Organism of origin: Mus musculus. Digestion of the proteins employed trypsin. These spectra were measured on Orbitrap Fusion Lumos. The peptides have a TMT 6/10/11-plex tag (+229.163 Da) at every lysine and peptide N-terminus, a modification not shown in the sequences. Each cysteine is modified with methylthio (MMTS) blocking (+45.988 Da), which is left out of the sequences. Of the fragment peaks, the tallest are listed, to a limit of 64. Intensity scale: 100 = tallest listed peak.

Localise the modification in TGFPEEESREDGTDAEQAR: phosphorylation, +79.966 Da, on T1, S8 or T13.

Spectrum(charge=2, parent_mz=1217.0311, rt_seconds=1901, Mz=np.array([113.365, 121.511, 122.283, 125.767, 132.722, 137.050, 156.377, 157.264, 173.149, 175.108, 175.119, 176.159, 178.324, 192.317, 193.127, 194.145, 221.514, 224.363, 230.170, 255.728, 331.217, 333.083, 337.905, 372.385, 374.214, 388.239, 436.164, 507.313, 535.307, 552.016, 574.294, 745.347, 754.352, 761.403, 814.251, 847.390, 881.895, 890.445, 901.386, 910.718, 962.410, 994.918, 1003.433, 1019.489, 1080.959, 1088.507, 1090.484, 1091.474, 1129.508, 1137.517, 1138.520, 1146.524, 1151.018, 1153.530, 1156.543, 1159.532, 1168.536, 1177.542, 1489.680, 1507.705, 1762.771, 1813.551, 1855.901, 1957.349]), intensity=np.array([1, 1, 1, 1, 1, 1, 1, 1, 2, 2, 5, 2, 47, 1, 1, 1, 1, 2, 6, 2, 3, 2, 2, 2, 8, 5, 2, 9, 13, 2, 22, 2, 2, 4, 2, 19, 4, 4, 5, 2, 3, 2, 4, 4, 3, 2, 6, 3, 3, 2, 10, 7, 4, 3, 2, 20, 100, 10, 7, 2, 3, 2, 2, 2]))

The signal assigned to y(8) at 847.390 and y(9) at 962.410 is compatible with S8 and not with T13. ion(s): b(2) at 388.239, b(3) at 535.307 and b(6) at 890.445 | fits: S8 | does not fit: T1. Assigned site S8: TGFPEEES[+79.9663]REDGTDAEQAR.

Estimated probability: 90%
Assignments:
175.119 y(1)
374.214 y(3)
574.294 y(5)
847.390 y(8)
962.410 y(9)
331.217 b(1)
388.239 b(2)
535.307 b(3)
761.403 b(5)
890.445 b(6)
1019.489 b(7)
1088.507 b(8)-98
507.313 a(3)
230.170 tag ion